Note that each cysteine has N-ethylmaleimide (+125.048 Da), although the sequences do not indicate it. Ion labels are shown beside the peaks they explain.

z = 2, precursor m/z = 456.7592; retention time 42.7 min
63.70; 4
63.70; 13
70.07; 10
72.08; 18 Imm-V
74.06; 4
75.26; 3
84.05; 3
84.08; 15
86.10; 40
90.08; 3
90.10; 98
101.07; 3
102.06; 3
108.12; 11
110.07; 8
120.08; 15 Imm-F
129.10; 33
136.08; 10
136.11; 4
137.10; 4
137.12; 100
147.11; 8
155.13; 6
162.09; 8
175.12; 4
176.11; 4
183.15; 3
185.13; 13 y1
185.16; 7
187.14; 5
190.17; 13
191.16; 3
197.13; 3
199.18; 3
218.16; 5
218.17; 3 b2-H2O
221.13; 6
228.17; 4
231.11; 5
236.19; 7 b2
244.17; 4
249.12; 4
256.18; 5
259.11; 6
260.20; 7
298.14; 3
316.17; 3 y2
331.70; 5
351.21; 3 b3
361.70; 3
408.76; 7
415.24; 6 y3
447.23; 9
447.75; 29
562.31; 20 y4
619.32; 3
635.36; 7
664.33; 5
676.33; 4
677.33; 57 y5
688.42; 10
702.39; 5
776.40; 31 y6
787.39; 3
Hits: {"K[+8.0142]VDFVMR[+10.0083]": 0.99}
PTMs: a heavy SILAC label on K1 and a heavy SILAC label on R7; Molecular formula: C28[13C]12H67N5[15N]6O10S; Monoisotopic mass: 911.5018 Da; Mass error: +2.3 ppm; Intensity explained: 24%; Cleavages seen: 6 of 6; Precursor neutral mass: 911.504 Da; Order not shown by the fragments: none

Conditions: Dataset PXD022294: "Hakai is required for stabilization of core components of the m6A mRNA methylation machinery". Sample: Drosophila melanogaster. Conditions of this sample: strain: S2R+; material: cells; silac mix: Hakai knockdown (heavy) vs lacZ control knockdown (light), forward. Protease for the digest: trypsin. Run on Q Exactive Plus, fragmented with HCD.